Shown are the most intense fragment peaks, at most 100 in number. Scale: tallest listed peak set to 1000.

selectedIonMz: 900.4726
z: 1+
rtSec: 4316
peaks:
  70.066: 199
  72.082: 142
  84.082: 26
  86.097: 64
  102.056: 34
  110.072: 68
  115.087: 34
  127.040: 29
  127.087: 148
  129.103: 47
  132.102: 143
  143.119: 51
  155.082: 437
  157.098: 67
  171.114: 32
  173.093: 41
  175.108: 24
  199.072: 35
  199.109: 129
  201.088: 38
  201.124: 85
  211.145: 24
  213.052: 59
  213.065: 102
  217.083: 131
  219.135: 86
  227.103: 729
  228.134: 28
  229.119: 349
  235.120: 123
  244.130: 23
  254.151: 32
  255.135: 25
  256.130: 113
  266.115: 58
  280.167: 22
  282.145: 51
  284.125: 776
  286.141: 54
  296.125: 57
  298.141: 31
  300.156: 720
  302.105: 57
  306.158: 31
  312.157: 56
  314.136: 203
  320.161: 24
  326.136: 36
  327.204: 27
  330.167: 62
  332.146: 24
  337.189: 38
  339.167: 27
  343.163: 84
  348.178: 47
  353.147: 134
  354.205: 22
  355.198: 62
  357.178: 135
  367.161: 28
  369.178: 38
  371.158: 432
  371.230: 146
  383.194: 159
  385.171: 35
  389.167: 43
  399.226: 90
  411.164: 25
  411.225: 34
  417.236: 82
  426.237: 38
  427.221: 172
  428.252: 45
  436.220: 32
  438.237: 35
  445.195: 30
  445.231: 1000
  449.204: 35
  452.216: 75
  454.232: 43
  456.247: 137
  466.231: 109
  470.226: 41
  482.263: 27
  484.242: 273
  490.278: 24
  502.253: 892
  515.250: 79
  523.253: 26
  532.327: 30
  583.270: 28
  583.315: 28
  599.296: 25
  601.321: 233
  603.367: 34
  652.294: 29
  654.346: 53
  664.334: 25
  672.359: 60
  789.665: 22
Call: VEAVGPESL, probability 99%
Mods: none; Chemical formula: C39H65N9O15; Calculated mass: 899.4600 Da; Error: +5.9 ppm; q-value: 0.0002; Source protein: Rho family-interacting cell polarization regulator 1 (RIPOR1, Q6ZS17); Position in protein: 469-477; Organism: Homo sapiens; Residues whose order the peaks leave open: V1-E2
Explained peaks:
m/z 70.066: imm P
m/z 72.082: imm V
m/z 86.097: imm L/I
m/z 102.056: imm E
m/z 127.087: GP-CO internal
m/z 129.103: VG-CO internal
m/z 132.102: y1
m/z 143.119: AV-CO internal
m/z 155.082: GP internal
m/z 157.098: VG internal
m/z 171.114: AV internal
m/z 173.093: EA-CO internal
m/z 199.072: ES-H2O internal
m/z 199.109: PE-CO internal
m/z 201.088: EA internal
m/z 201.124: a2
m/z 217.083: ES internal
m/z 219.135: y2
m/z 227.103: PE internal
m/z 228.134: AVG internal
m/z 229.119: b2
m/z 254.151: VGP internal
m/z 266.115: GPE-H2O internal
m/z 284.125: GPE internal
m/z 296.125: PES-H2O internal
m/z 300.156: b3
m/z 314.136: PES internal
m/z 330.167: y3-H2O
m/z 348.178: y3
m/z 357.178: EAVG internal
m/z 371.158: GPES internal
m/z 371.230: a4
m/z 383.194: VGPE internal
m/z 399.226: b4
m/z 427.221: y4-H2O
m/z 428.252: a5
m/z 438.237: b5-H2O
m/z 445.231: y4
m/z 456.247: b5
m/z 484.242: y5-H2O
m/z 502.253: y5
m/z 583.315: y6-H2O
m/z 601.321: y6
m/z 654.346: y7-H2O
m/z 664.334: b7-H2O
m/z 672.359: y7

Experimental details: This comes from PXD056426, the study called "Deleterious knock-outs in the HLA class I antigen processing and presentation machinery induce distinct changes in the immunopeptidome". The material is from Homo sapiens. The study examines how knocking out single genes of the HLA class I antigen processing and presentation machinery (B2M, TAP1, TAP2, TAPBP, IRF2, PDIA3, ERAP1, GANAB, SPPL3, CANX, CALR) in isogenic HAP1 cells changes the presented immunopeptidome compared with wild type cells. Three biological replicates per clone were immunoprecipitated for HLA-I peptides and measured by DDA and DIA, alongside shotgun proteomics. The workflow contained no protease digestion step. Acquisition: HCD on Q Exactive HF.